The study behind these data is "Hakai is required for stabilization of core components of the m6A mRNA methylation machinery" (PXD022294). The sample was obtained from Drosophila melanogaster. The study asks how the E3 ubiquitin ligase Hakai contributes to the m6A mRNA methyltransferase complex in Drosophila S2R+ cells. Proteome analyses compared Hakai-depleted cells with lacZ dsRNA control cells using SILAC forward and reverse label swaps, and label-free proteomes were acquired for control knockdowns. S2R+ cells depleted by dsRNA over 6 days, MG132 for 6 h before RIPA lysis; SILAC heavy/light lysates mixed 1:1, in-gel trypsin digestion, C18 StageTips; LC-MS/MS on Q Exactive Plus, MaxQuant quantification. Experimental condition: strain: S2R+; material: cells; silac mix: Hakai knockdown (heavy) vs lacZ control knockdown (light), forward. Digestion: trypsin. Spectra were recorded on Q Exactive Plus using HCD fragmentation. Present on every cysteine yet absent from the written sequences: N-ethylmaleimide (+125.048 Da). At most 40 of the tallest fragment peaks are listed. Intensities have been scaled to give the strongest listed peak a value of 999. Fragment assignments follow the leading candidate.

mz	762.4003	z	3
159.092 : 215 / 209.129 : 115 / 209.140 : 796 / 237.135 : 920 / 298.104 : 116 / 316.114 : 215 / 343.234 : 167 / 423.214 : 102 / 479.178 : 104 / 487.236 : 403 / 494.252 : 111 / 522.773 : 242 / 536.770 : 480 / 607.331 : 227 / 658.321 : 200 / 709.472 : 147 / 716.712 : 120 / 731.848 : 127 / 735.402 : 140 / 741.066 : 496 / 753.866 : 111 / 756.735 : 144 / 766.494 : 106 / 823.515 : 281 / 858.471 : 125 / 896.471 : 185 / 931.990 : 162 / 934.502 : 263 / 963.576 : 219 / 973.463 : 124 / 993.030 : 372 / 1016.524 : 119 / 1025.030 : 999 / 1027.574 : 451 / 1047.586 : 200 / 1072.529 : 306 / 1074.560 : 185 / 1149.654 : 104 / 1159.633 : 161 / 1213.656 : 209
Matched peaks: y3 +PVK = 343.23, y6 +PLR = 709.47, y7 +G = 766.49, y8 +G = 823.52, y10 +GM[+15.9949] = 1027.57, y11 +W = 1213.66, y11^2 = 607.33, y16^2 = 896.47, y17^2 +A = 931.99, y18^2 +W = 1025.03, y19^2 +V = 1074.56, y19^3 = 716.71, b2 +HV = 237.14, b3 +W = 423.21, b4 +A = 494.25, b8 = 973.46, b8^2 = 487.24, b9 +V = 1072.53, b9^2 = 536.77, b11^2 +WG = 658.32, y10-CH4SO = 963.58, y11-CH4SO = 1149.65, y18-CH4SO^2 = 993.03, y18-NH3^2 = 1016.52, a2 = 209.14, prec-CH4SO^3 = 741.07, immonium W = 159.09
Suggested sequence: HVWAHLDNVWGM[+15.9949]GGPLRPVK
Match confidence: 99%
Bonds covered: 12 of 19 | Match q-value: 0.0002 | Source protein: Programmed cell death protein 4 (Pdcd4, Q9VY91) | Position in protein: 342-361 | Protein's organism: Drosophila melanogaster | Precursor neutral mass: 2284.179 Da | Residues the ladder does not order: H5-N8, P15-R17, P18-K20